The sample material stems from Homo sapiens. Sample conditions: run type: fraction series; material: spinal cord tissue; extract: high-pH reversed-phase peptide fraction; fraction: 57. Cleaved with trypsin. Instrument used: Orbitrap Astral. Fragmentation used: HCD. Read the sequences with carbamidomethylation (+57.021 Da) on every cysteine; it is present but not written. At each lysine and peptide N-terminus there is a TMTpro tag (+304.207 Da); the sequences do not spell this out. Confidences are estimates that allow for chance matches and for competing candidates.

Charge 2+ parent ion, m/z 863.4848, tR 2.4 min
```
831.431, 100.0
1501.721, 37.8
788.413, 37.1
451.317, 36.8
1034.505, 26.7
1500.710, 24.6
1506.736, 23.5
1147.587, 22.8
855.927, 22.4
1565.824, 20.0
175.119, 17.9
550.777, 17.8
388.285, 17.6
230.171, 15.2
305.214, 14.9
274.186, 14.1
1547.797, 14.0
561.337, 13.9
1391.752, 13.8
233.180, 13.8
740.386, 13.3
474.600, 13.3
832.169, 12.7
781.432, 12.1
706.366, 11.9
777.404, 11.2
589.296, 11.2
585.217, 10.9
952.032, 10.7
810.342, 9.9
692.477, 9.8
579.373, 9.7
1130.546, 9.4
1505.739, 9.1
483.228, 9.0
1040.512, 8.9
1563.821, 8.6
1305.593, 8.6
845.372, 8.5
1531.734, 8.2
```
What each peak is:
451.32: y1
1034.51: b7
1147.59: b8
305.21: intact tag
706.37: b4
777.40: b5
579.37: y2
Peptide call: NGETAEQLQK, 0.99
PTMs: only the fixed ones; Chemical formula: C61[13C]14H126N16[15N]4O25; Precursor error: -0.2 ppm; Bond coverage: 5 of 9; Protein match: Protein mono-ADP-ribosyltransferase PARP4 (PARP4, Q9UKK3); Protein positions: 310-319; Order taken from the database: N1-T4, E6-Q7